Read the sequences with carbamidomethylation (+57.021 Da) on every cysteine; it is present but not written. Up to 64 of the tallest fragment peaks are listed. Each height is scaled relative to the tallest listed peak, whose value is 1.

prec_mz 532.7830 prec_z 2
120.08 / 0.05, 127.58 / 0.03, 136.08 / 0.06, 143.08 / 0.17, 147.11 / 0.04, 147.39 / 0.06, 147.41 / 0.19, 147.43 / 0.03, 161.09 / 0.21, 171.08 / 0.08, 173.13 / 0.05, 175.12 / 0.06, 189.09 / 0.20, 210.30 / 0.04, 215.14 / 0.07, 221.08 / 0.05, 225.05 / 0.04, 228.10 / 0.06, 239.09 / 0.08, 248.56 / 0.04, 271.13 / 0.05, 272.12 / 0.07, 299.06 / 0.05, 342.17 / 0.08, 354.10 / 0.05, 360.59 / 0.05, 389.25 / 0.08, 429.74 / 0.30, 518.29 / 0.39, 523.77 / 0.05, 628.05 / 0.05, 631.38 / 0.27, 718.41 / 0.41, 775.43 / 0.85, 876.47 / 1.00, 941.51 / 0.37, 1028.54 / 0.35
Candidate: STTGSIETLR (confidence 99%)
Mods: none | Backbone bonds with an ion: 7 of 9 | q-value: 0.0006 | Protein: Ribosome-recycling factor, mitochondrial (LOC113495575, A0A7E5VPD5) | Residues: 104-113 | Order not shown by the fragments: S1-T2, T8-L9
Annotated peaks:
y1 175.12
y3 389.25
y4 518.29
y5 631.38
y6 718.41
y7 775.43
y8 876.47
b2 189.09
y8-H2O++ 429.74
b2-H2O 171.08
b3-H2O 272.12
a2 161.09
prec-H2O++ 523.77
int TL 215.14

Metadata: Organisms in this study: Spodoptera frugiperda and Trichoplusia ni. Sample details: strain: High Five; material: cells; extract: tryptic peptides, high pH reversed-phase prefractionated; method: MaxQuant Andromeda peak list, HCD FTMS. Peptides were generated by digestion with trypsin. These are deconvoluted peaks, so an ion of higher charge, the precursor included, can appear at its 1+ m/z.